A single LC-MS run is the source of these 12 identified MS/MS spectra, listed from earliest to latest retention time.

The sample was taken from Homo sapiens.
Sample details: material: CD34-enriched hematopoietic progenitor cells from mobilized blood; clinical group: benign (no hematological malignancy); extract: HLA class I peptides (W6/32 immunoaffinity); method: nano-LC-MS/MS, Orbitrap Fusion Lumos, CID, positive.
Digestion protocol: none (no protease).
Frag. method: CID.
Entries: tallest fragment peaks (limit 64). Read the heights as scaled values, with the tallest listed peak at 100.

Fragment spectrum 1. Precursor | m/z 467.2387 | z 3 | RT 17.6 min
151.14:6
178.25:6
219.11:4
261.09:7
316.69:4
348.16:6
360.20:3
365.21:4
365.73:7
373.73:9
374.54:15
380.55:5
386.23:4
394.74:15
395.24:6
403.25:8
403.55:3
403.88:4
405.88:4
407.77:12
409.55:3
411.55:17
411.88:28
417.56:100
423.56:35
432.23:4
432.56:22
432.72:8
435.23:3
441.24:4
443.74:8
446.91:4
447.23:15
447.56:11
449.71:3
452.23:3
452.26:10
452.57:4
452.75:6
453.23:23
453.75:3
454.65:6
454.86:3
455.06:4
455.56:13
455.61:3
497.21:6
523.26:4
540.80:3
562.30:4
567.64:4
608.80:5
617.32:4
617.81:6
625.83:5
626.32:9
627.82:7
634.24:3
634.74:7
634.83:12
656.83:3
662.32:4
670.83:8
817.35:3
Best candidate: RRYRRDFAEM
Conf.: 90%
Formula: C59H94N22O16S
From protein: Apoptosis regulator Bcl-2 (BCL2, P10415)
Stretches of unproven order: R1-R4, F7-E9
Fragment assignments: 261.09 = y2-H2O; 316.69 = b4 2+; 386.23 = b5-NH3 2+; 394.74 = b5 2+; 443.74 = b6-NH3 2+; 452.26 = b6 2+; 497.21 = y4; 617.32 = b9-NH3 2+; 625.83 = b9 2+

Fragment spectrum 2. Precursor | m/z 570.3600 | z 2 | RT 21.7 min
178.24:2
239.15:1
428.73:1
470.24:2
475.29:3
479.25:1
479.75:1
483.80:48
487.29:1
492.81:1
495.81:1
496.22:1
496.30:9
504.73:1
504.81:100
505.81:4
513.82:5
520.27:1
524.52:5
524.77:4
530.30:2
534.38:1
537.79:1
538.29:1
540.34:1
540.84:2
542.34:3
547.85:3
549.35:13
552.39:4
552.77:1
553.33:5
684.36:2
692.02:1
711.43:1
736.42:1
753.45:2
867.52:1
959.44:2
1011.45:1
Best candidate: VRNNLRVRL
Conf.: 90%
Formula: C48H90N20O12
From protein: Transitional endoplasmic reticulum ATPase (VCP, P55072)
Stretches of unproven order: V1-R6, V7-R8
Fragment assignments: 239.15 = b2-NH3; 495.81 = b8-H2O 2+; 496.30 = b8-NH3 2+; 504.81 = b8 2+; 736.42 = b6-NH3; 753.45 = b6; 867.52 = y7-NH3

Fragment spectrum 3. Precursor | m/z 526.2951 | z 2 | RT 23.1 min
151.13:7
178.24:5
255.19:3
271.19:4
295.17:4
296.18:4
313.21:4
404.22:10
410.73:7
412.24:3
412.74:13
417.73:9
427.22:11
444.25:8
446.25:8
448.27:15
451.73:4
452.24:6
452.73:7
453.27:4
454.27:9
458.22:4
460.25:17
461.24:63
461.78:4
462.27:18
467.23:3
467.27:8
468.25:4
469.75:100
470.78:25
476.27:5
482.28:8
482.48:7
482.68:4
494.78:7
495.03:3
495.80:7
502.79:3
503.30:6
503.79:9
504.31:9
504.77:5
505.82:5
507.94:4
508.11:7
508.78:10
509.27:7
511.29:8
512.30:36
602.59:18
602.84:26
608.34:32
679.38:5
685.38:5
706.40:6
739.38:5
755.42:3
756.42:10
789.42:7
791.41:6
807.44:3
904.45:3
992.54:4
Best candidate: RRMPPPANL
Conf.: 90%
Formula: C45H78N16O11S
Stretches of unproven order: P5-L9
Fragment assignments: 296.18 = b2-NH3; 313.21 = b2; 427.22 = b3-NH3; 444.25 = b3; 452.24 = b8-NH3 2+; 511.29 = y5; 608.34 = y6; 739.38 = y7; 789.42 = b7-NH3

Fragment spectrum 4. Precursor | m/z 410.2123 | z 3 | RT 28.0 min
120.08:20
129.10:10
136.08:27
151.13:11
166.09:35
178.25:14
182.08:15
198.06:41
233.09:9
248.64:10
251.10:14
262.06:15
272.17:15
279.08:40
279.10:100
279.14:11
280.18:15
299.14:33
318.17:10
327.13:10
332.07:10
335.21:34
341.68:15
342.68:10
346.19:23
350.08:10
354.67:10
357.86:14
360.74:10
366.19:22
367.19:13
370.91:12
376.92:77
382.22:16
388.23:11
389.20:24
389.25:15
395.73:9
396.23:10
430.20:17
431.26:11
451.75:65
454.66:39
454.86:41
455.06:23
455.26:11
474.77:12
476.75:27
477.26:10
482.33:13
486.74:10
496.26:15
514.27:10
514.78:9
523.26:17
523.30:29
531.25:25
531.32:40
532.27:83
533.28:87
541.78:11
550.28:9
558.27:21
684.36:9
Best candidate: YYKVDENGKI
Conf.: 85%
Formula: C56H85N13O18
From protein: Ubiquitin-ribosomal protein eS31 fusion protein (RPS27A, P62979)
Stretches of unproven order: K3-E6, N7-I10
Fragment assignments: 136.08 = immonium Y; 299.14 = a2; 327.13 = b2; 431.26 = y4; 451.75 = y8 2+; 533.28 = y9 2+

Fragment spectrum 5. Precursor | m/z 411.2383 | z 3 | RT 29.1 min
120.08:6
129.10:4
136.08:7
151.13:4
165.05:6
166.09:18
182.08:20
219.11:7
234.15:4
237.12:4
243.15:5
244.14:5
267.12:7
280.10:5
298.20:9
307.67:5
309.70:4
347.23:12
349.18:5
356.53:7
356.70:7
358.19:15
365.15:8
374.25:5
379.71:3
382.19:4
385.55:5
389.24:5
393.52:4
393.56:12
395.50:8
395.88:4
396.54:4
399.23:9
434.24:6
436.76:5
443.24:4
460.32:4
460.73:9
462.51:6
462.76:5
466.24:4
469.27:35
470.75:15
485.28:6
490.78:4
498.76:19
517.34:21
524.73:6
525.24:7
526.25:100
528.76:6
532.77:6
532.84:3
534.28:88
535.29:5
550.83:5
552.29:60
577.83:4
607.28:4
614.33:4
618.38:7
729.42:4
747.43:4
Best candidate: SRLQETGLLSK
Conf.: 99%
Formula: C52H94N16O18
From protein: Histone deacetylase 5 (HDAC5, Q9UQL6)
Stretches of unproven order: S1-R2, L3-Q4, S10-K11
Fragment assignments: 129.10 = y1-H2O; 234.15 = y2; 243.15 = b4 2+; 244.14 = b2; 307.67 = b5 2+; 309.70 = y6 2+; 347.23 = y3; 349.18 = b6-H2O 2+; 358.19 = b6 2+; 434.24 = b8-H2O 2+; 443.24 = b8 2+; 460.32 = y4; 485.28 = b4; 490.78 = b9-H2O 2+; 517.34 = y5; 614.33 = b5; 618.38 = y6; 729.42 = y7-H2O; 747.43 = y7

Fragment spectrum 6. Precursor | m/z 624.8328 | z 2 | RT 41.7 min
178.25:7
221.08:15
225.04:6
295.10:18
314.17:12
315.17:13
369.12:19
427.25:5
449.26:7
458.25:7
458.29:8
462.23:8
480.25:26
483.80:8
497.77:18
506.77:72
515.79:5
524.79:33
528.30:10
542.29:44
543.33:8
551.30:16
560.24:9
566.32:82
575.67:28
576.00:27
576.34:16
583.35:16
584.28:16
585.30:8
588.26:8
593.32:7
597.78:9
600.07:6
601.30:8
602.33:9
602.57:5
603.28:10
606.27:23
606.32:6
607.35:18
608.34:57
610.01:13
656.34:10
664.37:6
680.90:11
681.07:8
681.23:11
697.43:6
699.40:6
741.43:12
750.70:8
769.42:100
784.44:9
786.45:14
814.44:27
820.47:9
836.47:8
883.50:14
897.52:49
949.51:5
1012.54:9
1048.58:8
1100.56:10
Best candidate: AEVERAIKDAF
Conf.: 99%
Formula: C55H89N15O18
From protein: Neutrophil collagenase (MMP8, P22894)
Stretches of unproven order: A1-E2
Fragment assignments: 315.17 = internal-KDA; 449.26 = b8 2+; 462.23 = y4-H2O; 480.25 = y4; 497.77 = b9-H2O 2+; 506.77 = b9 2+; 515.79 = y9-H2O 2+; 524.79 = y9 2+; 542.29 = b10 2+; 585.30 = b5; 656.34 = b6; 664.37 = y6; 741.43 = a7; 769.42 = b7; 820.47 = y7; 897.52 = b8; 949.51 = y8; 1012.54 = b9; 1048.58 = y9

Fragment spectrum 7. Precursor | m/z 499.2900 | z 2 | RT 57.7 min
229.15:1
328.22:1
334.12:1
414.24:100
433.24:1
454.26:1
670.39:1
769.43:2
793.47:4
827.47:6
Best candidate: GLPEKPFPL
Conf.: 90%
Formula: C49H76N10O12
From protein: 1-phosphatidylinositol 4,5-bisphosphate phosphodiesterase beta-2 (PLCB2, Q00722)
Stretches of unproven order: G1-L2, P3-F7, P8-L9
Fragment assignments: 229.15 = y2; 414.24 = y7 2+; 769.43 = b7; 827.47 = y7

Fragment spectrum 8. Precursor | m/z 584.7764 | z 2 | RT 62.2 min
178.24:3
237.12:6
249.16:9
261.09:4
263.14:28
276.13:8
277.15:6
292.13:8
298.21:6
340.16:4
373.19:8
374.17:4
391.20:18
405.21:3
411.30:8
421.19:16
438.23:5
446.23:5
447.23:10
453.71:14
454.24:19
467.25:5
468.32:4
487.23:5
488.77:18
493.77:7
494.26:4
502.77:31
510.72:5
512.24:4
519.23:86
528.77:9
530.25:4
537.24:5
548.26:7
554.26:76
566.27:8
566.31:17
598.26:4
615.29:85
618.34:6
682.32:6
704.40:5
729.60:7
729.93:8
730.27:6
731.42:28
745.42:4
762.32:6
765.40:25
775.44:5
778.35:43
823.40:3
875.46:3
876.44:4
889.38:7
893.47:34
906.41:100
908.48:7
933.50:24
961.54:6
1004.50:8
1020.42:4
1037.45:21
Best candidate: FQPNQYQML
Conf.: 99%
Formula: C53H77N13O15S
From protein: 5'-3' exoribonuclease 2 (XRN2, Q9H0D6)
Stretches of unproven order: F1-Q2
Fragment assignments: 263.14 = y2; 276.13 = b2; 292.13 = internal-QY; 340.16 = internal-QPN; 373.19 = b3; 374.17 = y3-NH3; 391.20 = y3; 487.23 = b4; 537.24 = y4-NH3; 554.26 = y4; 598.26 = b5-NH3; 615.29 = b5; 682.32 = y5; 762.32 = internal-PNQYQM; 778.35 = b6; 889.38 = b7-NH3; 906.41 = b7; 1020.42 = b8-NH3; 1037.45 = b8

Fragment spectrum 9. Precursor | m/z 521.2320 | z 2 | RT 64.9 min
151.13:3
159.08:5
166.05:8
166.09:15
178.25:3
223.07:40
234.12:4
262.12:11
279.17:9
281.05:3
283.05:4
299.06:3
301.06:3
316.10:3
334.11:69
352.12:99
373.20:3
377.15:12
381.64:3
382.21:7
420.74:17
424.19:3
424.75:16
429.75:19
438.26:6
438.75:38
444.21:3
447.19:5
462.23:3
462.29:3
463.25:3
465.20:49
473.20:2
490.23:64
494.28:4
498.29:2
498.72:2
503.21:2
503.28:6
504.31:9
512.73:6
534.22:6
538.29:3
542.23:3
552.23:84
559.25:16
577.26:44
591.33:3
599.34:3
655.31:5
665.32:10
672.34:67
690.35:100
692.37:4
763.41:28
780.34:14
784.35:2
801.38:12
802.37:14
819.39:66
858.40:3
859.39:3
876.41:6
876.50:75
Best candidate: NFDLSIEGM[+15.9949]
Conf.: 99%
Formula: C44H68N10O17S
From protein: Bactericidal permeability-increasing protein (BPI, P17213)
Stretches of unproven order: N1-F2
Fragment assignments: 159.08 = y2-CH4SO; 166.05 = y1; 223.07 = y2; 234.12 = a2; 262.12 = b2; 334.11 = y3-H2O; 352.12 = y3; 377.15 = b3; 447.19 = y4-H2O; 462.23 = a4; 465.20 = y4; 473.20 = b4-NH3; 490.23 = b4; 534.22 = y5-H2O; 552.23 = y5; 559.25 = b5-H2O; 577.26 = b5; 665.32 = y6; 672.34 = b6-H2O; 690.35 = b6; 780.34 = y7; 801.38 = b7-H2O; 802.37 = b7-NH3; 819.39 = b7; 858.40 = b8-H2O; 859.39 = b8-NH3; 876.41 = b8

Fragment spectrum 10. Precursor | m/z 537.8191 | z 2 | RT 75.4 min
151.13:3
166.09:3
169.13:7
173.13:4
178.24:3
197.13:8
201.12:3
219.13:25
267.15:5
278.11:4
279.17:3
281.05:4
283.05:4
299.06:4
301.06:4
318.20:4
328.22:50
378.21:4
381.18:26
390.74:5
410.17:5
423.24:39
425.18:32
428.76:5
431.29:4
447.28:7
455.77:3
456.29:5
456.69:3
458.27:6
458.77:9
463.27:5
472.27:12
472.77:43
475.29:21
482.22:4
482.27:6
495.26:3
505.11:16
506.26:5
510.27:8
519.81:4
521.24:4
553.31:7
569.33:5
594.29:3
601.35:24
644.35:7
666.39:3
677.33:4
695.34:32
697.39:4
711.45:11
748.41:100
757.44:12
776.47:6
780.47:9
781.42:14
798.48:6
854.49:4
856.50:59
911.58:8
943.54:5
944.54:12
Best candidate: SRLTWLVSL
Conf.: 99%
Formula: C50H83N13O13
From protein: Biliverdin reductase A (BLVRA, P53004)
Stretches of unproven order: S1-T4
Fragment assignments: 201.12 = y2-H2O; 219.13 = y2; 318.20 = y3; 428.76 = b7 2+; 431.29 = y4; 458.27 = b4; 463.27 = b8-H2O 2+; 472.27 = b8 2+; 644.35 = b5; 757.44 = b6; 856.50 = b7; 943.54 = b8

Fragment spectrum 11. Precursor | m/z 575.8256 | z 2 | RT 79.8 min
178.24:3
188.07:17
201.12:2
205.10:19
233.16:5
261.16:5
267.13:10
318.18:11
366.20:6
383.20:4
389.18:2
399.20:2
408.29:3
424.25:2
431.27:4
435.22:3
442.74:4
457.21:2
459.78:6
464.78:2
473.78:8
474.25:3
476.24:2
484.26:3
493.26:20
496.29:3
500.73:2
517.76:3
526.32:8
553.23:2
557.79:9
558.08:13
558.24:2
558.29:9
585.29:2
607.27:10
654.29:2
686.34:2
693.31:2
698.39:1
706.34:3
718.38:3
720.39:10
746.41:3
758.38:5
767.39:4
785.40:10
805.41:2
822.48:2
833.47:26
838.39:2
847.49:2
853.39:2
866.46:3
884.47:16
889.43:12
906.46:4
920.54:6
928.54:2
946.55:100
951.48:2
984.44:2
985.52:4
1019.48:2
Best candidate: VMSRVFLIW
Conf.: 98%
Formula: C56H87N13O11S
From protein: Very-long-chain (3R)-3-hydroxyacyl-CoA dehydratase 2 (HACD2, Q6Y1H2)
Stretches of unproven order: V1-M2, S3-R4, V5-F6
Fragment assignments: 205.10 = y1; 318.18 = y2; 431.27 = y3; 464.78 = b8-H2O 2+; 473.78 = b8 2+; 474.25 = b4; 720.39 = b6; 833.47 = b7; 920.54 = y7; 928.54 = b8-H2O; 946.55 = b8
Probable co-eluting peptide: FLMDFIHQV (2+), giving 261.16 = b2; 383.20 = y3; 496.29 = y4; 654.29 = b5; 758.38 = y6; 767.39 = b6; 889.43 = y7

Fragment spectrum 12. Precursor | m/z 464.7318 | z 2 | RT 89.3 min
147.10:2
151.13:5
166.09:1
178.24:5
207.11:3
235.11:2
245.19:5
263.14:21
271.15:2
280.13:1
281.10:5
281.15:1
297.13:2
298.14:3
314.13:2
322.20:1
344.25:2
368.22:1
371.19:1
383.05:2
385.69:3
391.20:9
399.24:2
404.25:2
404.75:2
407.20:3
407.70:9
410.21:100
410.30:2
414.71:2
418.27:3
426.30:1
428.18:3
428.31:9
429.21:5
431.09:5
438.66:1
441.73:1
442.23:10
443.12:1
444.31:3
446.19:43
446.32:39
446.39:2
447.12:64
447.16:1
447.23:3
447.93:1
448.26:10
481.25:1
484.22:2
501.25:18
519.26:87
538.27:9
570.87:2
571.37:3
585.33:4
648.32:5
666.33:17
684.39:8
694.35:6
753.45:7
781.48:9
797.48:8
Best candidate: SFGVGAFPF
Conf.: 99%
Formula: C47H61N9O11
From protein: E3 ubiquitin-protein ligase RNF5 (RNF5, Q99942)
Stretches of unproven order: S1-F2, G3-V4
Fragment assignments: 166.09 = y1; 207.11 = a2; 235.11 = b2; 263.14 = y2; 391.20 = b4; 410.21 = y3; 481.25 = y4; 501.25 = b6-H2O; 519.26 = b6; 538.27 = y5; 648.32 = b7-H2O; 666.33 = b7; 694.35 = y7